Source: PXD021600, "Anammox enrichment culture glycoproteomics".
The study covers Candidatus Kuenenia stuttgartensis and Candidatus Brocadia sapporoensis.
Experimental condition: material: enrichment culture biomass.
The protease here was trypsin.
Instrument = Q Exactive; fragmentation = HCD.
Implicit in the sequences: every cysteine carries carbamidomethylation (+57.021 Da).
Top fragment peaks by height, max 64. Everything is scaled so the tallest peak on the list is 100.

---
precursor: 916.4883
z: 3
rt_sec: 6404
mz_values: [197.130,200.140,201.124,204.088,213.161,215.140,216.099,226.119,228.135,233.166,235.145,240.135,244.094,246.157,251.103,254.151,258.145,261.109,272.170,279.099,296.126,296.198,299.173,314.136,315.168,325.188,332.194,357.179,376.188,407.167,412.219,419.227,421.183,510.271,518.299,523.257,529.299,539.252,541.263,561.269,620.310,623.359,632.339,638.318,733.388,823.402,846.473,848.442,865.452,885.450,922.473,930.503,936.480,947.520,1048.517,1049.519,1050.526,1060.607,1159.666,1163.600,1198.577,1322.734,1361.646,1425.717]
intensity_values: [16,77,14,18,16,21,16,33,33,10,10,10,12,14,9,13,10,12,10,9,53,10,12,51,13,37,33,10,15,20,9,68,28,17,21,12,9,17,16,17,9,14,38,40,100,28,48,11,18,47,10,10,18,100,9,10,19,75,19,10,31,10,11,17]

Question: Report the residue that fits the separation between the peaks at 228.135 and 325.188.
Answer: That is a gap of 97.053, so it matches proline (P) (residue mass 97.053).

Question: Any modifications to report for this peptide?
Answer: No.

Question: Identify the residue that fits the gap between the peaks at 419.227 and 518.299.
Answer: gap=99.072; residue=valine (V); residue mass=99.068

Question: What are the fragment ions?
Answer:
m/z 197.130: int. IT-H2O
m/z 200.140: a2
m/z 213.161: int. VI
m/z 215.140: int. IT
m/z 216.099: int. TN
m/z 226.119: int. PQ
m/z 228.135: b2
m/z 251.103: int. DY-CO
m/z 258.145: y2-NH3
m/z 279.099: int. DY
m/z 296.126: int. PSE-H2O
m/z 299.173: int. GQL
m/z 314.136: int. PSE
m/z 315.168: y3-NH3
m/z 325.188: b3
m/z 332.194: y3
m/z 376.188: int. LFD
m/z 412.219: b4
m/z 419.227: y4
m/z 510.271: int. PQVGQ
m/z 518.299: y5
m/z 523.257: b5-H2O
m/z 539.252: int. LFDY
m/z 541.263: b5
m/z 620.310: b6-H2O
m/z 623.359: int. PQVGQL
m/z 632.339: y6
m/z 638.318: b6
m/z 733.388: y7
m/z 846.473: y8
m/z 865.452: b8
m/z 922.473: b9
m/z 930.503: y9-NH3
m/z 947.520: y9
m/z 1050.526: b10
m/z 1060.607: y10
m/z 1159.666: y11
m/z 1163.600: b11
m/z 1322.734: y12
m/z 1425.717: b13

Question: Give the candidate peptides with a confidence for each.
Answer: NLPSEPQVGQLFDYVITITNVSGQK, 99%

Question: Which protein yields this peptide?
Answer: DUF11 domain-containing protein (kustd1988, Q1Q072, Kuenenia stuttgartiensis), residues 94 to 118 (other genes whose proteins hold it: 1).